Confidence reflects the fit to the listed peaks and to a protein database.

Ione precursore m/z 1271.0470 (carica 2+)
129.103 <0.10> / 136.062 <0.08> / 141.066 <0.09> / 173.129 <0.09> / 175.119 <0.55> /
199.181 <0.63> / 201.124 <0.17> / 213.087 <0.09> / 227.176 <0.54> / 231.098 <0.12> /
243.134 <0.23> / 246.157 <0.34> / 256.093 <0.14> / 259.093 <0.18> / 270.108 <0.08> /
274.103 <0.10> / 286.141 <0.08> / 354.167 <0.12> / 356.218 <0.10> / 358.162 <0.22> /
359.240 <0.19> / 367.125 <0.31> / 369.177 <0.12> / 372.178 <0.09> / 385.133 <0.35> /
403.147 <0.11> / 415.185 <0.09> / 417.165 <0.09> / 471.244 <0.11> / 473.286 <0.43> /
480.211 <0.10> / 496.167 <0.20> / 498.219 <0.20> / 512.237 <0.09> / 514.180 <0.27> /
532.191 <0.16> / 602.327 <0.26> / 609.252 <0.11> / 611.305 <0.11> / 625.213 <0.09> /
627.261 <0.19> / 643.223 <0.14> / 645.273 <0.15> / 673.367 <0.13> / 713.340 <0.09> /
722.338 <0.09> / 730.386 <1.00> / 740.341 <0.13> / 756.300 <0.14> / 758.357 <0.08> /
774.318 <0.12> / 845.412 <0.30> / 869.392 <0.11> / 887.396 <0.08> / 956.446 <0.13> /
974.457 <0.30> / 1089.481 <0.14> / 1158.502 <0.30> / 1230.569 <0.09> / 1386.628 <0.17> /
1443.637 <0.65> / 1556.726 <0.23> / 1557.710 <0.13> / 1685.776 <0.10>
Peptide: ILEDGTEELGDLS(+79.97)DEDGAENLAR, 0.99
Chemical formula: C100H162N27O48P; Calculated mass: 2540.0803 Da; Error: -0.3 ppm; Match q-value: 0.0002; Protein: Dynactin subunit (NCU16400, V5IQ39); Protein positions: 101-123; Taxon: Neurospora crassa; Neutral mass: 2540.079 Da; Stretches of unproven order: G5-E7, L9-S13
Identified fragments: 175.12: y1, 199.18: a2, 213.09: int TE-H2O, 227.18: b2, 231.10: int TE, 243.13: int LE, 246.16: y2, 256.09: int DGT-H2O, 259.09: int EE, 274.10: int DGT, 286.14: int LGD, 354.17: int EEL-H2O, 356.22: b3, 358.16: int LED, 359.24: y3, 372.18: int EEL, 403.15: int EDGT, 415.19: int LEDG, 417.17: int GTEE, 471.24: b4, 473.29: y4, 602.33: y5, 611.31: b6-H2O, 673.37: y6, 730.39: y7, 740.34: b7-H2O, 758.36: b7, 845.41: y8, 869.39: b8-H2O, 887.40: b8, 956.45: y9-H2O, 974.46: y9, 1089.48: y10, 1158.50: y11-H3PO4, 1443.64: y14-H3PO4, 1556.73: y15-H3PO4, 1685.78: y16-H3PO4

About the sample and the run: Organism of origin: Neurospora crassa. Experimental condition: strain: FGSC 2489; genotype: wild type; medium: Vogel's salts, pre-grown on 2% sucrose; treatment: D-galacturonic acid + L-rhamnose; dose: 1 mM each; time: 2 minute; extract: IMAC phosphopeptide enrichment. Proteins were digested with trypsin. MS used: Q Exactive.